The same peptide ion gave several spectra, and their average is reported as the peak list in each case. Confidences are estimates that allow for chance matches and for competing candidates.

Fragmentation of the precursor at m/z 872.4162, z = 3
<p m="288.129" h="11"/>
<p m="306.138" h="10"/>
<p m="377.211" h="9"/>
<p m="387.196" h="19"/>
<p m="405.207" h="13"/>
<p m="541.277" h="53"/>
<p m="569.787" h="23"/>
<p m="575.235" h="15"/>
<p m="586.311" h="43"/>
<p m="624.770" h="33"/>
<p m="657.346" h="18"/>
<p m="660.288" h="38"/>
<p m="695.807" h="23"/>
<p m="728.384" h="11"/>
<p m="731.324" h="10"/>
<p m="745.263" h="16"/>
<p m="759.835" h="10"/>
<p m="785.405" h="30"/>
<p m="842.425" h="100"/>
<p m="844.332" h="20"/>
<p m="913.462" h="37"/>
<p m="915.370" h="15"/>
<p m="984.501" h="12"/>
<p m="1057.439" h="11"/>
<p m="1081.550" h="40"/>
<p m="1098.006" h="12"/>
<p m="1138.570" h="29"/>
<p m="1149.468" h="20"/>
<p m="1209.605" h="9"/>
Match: FASVPC(cam)GGGGGM(ox)AVAAAGPAAGGAAPAAEAK - 0.90
Mods: carbamidomethylation on C6 and oxidation on M12
Calculated monoisotopic mass: 2614.2268 Da
Intensity explained: 68%
Order taken from the database: F1-S3, P5-A16, P26-K31
Marked peaks: y6 586.31; y7 657.35; y8 728.38; y9 785.41; y10 842.43; y11 913.46; y12 984.50; y13 1081.55; y13²⁺ 541.28; y14 1138.57; y14²⁺ 569.79; y15 1209.61; b3 306.14; b4 405.21; b3-H2O 288.13; b4-H2O 387.20; a4 377.21

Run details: Sampled organism(s): Zea mays. MS2 fragmentation method: CID.